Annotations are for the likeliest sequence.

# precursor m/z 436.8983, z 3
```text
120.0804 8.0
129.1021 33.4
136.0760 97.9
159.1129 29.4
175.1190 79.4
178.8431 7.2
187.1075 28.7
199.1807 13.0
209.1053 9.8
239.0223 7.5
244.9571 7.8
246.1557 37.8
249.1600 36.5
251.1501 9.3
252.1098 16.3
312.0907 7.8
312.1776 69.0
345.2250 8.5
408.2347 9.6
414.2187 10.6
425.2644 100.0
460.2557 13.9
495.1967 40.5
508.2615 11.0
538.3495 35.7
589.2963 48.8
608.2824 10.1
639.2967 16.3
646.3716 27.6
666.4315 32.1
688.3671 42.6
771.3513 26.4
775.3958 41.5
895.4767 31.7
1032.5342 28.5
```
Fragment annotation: 136.0760 [imm(Y)] | 175.1190 [y1] | 249.1600 [a2] | 251.1501 [LH internal] | 252.1098 [HN internal] | 312.1776 [y2] | 408.2347 [y3-17] | 414.2187 [b3] | 425.2644 [y3] | 495.1967 [HNQD internal] | 508.2615 [y8-17^2] | 538.3495 [y4] | 639.2967 [b5-17] | 771.3513 [b6] | 895.4767 [y7] | 1032.5342 [y8]
Assignment: YLHNQDIIHR [very high]
Mods: none | Theoretical neutral mass: 1307.6735 Da | Intensity explained: 60% | Cleavages seen: 6 of 9 | Measured neutral mass: 1307.673 Da

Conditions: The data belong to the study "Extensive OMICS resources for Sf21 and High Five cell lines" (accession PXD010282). The study covers Spodoptera frugiperda and Trichoplusia ni. The sample: strain: High Five; material: cells; extract: tryptic peptides, high pH reversed-phase prefractionated; method: MaxQuant Andromeda peak list, HCD FTMS. Peptides were generated by digestion with trypsin. Processing: isotope clusters collapsed and converted to charge 1; other peaks left as measured.